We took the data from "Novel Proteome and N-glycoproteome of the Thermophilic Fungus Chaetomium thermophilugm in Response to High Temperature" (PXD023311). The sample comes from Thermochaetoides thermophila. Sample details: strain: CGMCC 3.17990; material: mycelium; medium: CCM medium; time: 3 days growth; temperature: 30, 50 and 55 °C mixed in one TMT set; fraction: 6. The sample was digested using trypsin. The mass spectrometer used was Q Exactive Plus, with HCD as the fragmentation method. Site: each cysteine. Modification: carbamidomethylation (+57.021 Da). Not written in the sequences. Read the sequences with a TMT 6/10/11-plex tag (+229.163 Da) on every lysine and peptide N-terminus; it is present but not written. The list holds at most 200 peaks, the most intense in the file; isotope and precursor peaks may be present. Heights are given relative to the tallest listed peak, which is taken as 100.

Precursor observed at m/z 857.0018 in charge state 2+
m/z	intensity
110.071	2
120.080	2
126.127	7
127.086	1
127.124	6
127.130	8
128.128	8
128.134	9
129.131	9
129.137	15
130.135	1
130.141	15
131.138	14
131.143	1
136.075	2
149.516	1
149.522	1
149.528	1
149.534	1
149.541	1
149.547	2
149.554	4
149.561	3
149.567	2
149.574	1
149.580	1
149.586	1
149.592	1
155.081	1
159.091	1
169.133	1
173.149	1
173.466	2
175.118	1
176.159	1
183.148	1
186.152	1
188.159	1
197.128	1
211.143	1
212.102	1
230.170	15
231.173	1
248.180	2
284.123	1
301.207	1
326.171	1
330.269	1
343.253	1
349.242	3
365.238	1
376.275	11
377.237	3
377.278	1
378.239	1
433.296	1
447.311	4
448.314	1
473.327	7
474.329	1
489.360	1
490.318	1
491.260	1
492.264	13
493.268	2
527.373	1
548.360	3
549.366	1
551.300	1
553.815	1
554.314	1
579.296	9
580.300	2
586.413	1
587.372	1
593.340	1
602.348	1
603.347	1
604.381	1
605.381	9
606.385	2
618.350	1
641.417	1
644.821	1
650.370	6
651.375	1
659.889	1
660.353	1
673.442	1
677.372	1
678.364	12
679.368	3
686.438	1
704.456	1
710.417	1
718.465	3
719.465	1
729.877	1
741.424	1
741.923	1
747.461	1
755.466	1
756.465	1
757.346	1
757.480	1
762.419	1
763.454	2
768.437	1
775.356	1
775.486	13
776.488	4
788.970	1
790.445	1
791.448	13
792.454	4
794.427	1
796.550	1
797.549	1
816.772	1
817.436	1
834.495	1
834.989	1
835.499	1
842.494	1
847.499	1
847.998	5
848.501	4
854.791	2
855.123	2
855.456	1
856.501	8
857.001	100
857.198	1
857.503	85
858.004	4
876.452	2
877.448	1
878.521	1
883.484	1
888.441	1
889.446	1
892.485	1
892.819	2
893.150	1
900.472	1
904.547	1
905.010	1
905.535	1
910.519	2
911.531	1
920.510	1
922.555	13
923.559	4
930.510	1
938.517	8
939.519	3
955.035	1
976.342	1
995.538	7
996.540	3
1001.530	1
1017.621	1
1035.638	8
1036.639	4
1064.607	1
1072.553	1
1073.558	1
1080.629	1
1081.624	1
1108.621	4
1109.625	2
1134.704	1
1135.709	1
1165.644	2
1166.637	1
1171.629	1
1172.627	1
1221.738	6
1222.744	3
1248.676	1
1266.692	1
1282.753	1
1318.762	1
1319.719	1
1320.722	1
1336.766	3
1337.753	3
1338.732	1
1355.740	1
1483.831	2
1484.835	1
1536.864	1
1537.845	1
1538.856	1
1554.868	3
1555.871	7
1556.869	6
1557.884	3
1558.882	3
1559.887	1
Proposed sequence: FN(deam)SVLFGLGTAK, 99%
Modified residues: deamidation on N2
Formula: C75[13C]8H131N15[15N]2O21
Mass error: -1.4 ppm
Source protein: Glutathione S-transferase-like protein (CTHT_0011210, G0S0T9)
Residues: 112-123
Protein's organism: Chaetomium thermophilum
Observed mass: 1711.989 Da
Residues the ladder does not order: none
Marked peaks: 857.001 p++, 857.503 p++ M+1, 130.141 tag reporter, 230.170 intact tag, 129.137 tag reporter, 131.138 tag reporter, 791.448 b5, 775.486 y6, 492.264 b2, 922.555 y7, 678.364 b4, 376.275 y1, 128.134 tag reporter, 605.381 y4, 579.296 b3, 129.131 tag reporter, 1035.638 y8, 938.517 b6, 128.128 tag reporter, 127.130 tag reporter, 995.538 b7, 126.127 tag reporter, 1221.738 y10, 127.124 tag reporter, 650.370 a4, 847.998 p-H2O++, 1108.621 b8, 848.501 p-H2O++ M+1, 923.559 y7 M+1, 447.311 y2, 792.454 b5 M+1, 1036.639 y8 M+1, 858.004 p++ M+2, 776.488 y6 M+1, 718.465 y5, 377.237 b1, 679.368 b4 M+1, 1222.744 y10 M+1, 1336.766 y11, 548.360 y3, 939.519 b6 M+1, 349.242 a1, 996.540 b7 M+1, 120.080 immonium F, 1165.644 b9, 493.268 b2 M+1, 1109.625 b8 M+1, 580.300 b3 M+1, 606.385 y4 M+1, 763.454 a5, 910.519 a6, 1134.704 y9, 1266.692 b10, 551.300 a3, 1080.629 a8, 651.375 a4 M+1, 130.135 tag reporter, 377.278 y1 M+1, 231.173 intact tag M+1, 660.353 b4-H2O, 448.314 y2 M+1, 1135.709 y9 M+1, 719.465 y5 M+1, 1319.719 b11-H2O, 1081.624 a8 M+1, 1017.621 y8-H2O, 1248.676 b10-H2O, 587.372 y4-H2O, 905.535 y7-NH3, 131.143 tag reporter, 378.239 b1 M+1, 904.547 y7-H2O, 1320.722 b11-H2O M+1, 757.480 y6-H2O, 549.366 y3 M+1, 1318.762 y11-H2O, 920.510 b6-H2O